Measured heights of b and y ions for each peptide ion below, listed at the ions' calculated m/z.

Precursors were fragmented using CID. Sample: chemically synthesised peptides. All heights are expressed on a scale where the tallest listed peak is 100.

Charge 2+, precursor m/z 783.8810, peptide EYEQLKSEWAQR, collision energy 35
293.11:4 [b(2)]
303.18:5 [y(2)]
374.21:9 [y(3)]
388.69:1 [y(6)(2+)]
396.20:1 [b(6)(2+)]
422.16:3 [b(3)]
452.74:3 [y(7)(2+)]
504.24:3 [b(8)(2+)]
509.28:4 [y(8)(2+)]
550.21:6 [b(4)]
560.29:34 [y(4)]
573.31:26 [y(9)(2+)]
597.28:1 [b(9)(2+)]
632.80:1 [b(10)(2+)]
637.83:27 [y(10)(2+)]
663.30:16 [b(5)]
689.34:22 [y(5)]
719.36:41 [y(11)(2+)]
776.37:100 [y(6)]
791.39:1 [b(6)]
878.43:6 [b(7)]
904.46:70 [y(7)]
1007.47:11 [b(8)]
1017.55:27 [y(8)]
1145.61:10 [y(9)]
1193.55:3 [b(9)]
1264.58:2 [b(10)]
1274.65:2 [y(10)]
1392.64:3 [b(11)]
1437.71:1 [y(11)]

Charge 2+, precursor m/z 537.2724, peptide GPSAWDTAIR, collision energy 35
155.08:1 [b(2)]
175.12:5 [y(1)]
242.11:9 [b(3)]
288.16:6 [y(5)(2+)]
288.20:6 [y(2)]
313.15:17 [b(4)]
359.24:9 [y(3)]
381.20:4 [y(6)(2+)]
460.24:29 [y(8)(2+)]
460.29:29 [y(4)]
499.23:20 [b(5)]
508.76:9 [y(9)(2+)]
575.31:58 [y(5)]
614.26:12 [b(6)]
715.30:3 [b(7)]
761.39:100 [y(6)]
786.34:3 [b(8)]
832.43:25 [y(7)]
899.43:8 [b(9)]
919.46:25 [y(8)]

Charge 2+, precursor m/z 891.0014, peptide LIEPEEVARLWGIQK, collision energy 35
275.17:2 [y(2)]
356.22:3 [b(3)]
388.26:1 [y(3)]
445.28:10 [y(4)]
453.27:1 [b(4)]
486.29:1 [y(8)(2+)]
582.31:1 [b(5)]
600.35:3 [y(10)(2+)]
631.36:10 [y(5)]
664.87:1 [y(11)(2+)]
668.87:1 [b(11)(2+)]
697.38:5 [b(12)(2+)]
711.36:2 [b(6)]
713.40:100 [y(12)(2+)]
744.44:6 [y(6)]
753.92:2 [b(13)(2+)]
777.92:28 [y(13)(2+)]
810.42:2 [b(7)]
817.95:1 [b(14)(2+)]
834.46:7 [y(14)(2+)]
881.46:10 [b(8)]
900.54:5 [y(7)]
971.58:9 [y(8)]
1037.56:6 [b(9)]
1070.65:8 [y(9)]
1150.65:11 [b(10)]
1199.69:5 [y(10)]
1328.73:1 [y(11)]
1336.73:21 [b(11)]
1393.75:4 [b(12)]
1425.78:18 [y(12)]
1506.83:16 [b(13)]
1554.83:3 [y(13)]
1634.89:4 [b(14)]

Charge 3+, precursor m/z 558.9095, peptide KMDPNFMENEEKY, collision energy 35
182.08:10 [y(1)]
188.09:1 [b(3)(2+)]
260.14:1 [b(2)]
293.64:1 [b(5)(2+)]
310.18:6 [y(2)]
341.66:3 [y(5)(2+)]
367.17:6 [b(6)(2+)]
375.17:6 [b(3)]
406.18:3 [y(6)(2+)]
432.69:7 [b(7)(2+)]
439.22:8 [y(3)]
471.70:5 [y(7)(2+)]
472.22:3 [b(4)]
497.21:10 [b(8)(2+)]
545.23:6 [y(8)(2+)]
568.26:3 [y(4)]
586.27:10 [b(5)]
602.25:1 [y(9)(2+)]
618.75:18 [b(10)(2+)]
650.78:4 [y(10)(2+)]
682.30:12 [y(5)]
683.28:19 [b(11)(2+)]
708.29:3 [y(11)(2+)]
733.33:24 [b(6)]
747.32:100 [b(12)(2+)]
811.35:18 [y(6)]
864.37:6 [b(7)]
942.39:5 [y(7)]
993.42:3 [b(8)]
1089.46:1 [y(8)]
1107.46:1 [b(9)]
1236.50:1 [b(10)]
1365.54:3 [b(11)]

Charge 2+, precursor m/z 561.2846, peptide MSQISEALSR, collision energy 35
175.12:4 [y(1)]
219.08:5 [b(2)]
262.15:23 [y(2)]
288.16:3 [y(5)(2+)]
331.68:2 [y(6)(2+)]
347.14:26 [b(3)]
375.24:15 [y(3)]
388.22:1 [y(7)(2+)]
446.27:24 [y(4)]
452.25:17 [y(8)(2+)]
460.22:42 [b(4)]
495.76:12 [y(9)(2+)]
547.25:9 [b(5)]
575.31:26 [y(5)]
662.35:100 [y(6)]
676.30:6 [b(6)]
747.33:9 [b(7)]
775.43:50 [y(7)]
860.42:18 [b(8)]
903.49:16 [y(8)]
947.45:5 [b(9)]
990.52:12 [y(9)]

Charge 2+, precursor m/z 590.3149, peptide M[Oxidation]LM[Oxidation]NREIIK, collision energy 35
260.20:25 [y(2)]
261.13:6 [b(2)]
339.66:3 [b(5)(2+)]
373.28:22 [y(3)]
386.74:1 [y(6)(2+)]
404.18:21 [b(6)(2+)]
408.16:3 [b(3)]
460.26:2 [y(7)(2+)]
460.72:29 [b(7)(2+)]
502.32:5 [y(4)]
516.80:19 [y(8)(2+)]
517.26:19 [b(8)(2+)]
522.21:5 [b(4)]
658.42:3 [y(5)]
678.31:4 [b(5)]
772.47:8 [y(6)]
807.35:40 [b(6)]
919.50:10 [y(7)]
920.43:96 [b(7)]
1032.59:2 [y(8)]
1033.52:100 [b(8)]

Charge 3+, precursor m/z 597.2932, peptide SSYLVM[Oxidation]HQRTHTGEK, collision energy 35
175.07:2 [b(2)]
217.62:1 [y(4)(2+)]
276.16:1 [y(2)]
333.18:2 [y(3)]
338.13:10 [b(3)]
414.72:2 [y(7)(2+)]
417.69:1 [b(7)(2+)]
434.22:5 [y(4)]
451.22:7 [b(4)]
478.75:16 [y(8)(2+)]
547.28:21 [y(9)(2+)]
550.29:4 [b(5)]
559.77:9 [b(9)(2+)]
571.28:16 [y(5)]
610.30:2 [b(10)(2+)]
620.80:33 [y(10)(2+)]
670.33:99 [y(11)(2+)]
672.33:5 [y(6)]
678.83:7 [b(11)(2+)]
697.32:3 [b(6)]
726.87:87 [y(12)(2+)]
729.35:4 [b(12)(2+)]
757.86:5 [b(13)(2+)]
808.40:100 [y(13)(2+)]
822.38:42 [b(14)(2+)]
828.43:2 [y(7)]
834.38:5 [b(7)]
851.92:8 [y(14)(2+)]
956.49:1 [y(8)]
962.44:2 [b(8)]
1093.55:1 [y(9)]
1219.59:1 [b(10)]